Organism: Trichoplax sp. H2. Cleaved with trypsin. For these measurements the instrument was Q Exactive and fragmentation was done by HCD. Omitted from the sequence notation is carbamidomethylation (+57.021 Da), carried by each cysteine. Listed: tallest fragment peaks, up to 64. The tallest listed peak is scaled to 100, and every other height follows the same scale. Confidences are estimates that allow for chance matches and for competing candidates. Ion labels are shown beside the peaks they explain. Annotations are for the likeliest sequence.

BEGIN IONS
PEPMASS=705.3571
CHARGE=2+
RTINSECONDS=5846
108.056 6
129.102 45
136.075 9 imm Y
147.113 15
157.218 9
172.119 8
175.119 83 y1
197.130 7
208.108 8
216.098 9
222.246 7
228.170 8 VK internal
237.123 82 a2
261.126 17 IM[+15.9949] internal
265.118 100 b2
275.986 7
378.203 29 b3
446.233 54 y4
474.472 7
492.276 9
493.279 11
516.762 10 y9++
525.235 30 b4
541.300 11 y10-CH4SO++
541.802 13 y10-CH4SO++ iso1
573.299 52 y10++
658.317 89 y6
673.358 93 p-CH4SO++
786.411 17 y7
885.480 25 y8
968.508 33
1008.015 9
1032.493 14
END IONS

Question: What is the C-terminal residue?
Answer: That is arginine (R).

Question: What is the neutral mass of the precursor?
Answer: 1408.700 Da, the result of (m/z minus 1.00728) times 2.

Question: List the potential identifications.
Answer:
1. TYIM[+15.9949]VKPDGVDR [99%]

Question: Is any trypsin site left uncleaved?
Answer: There are none.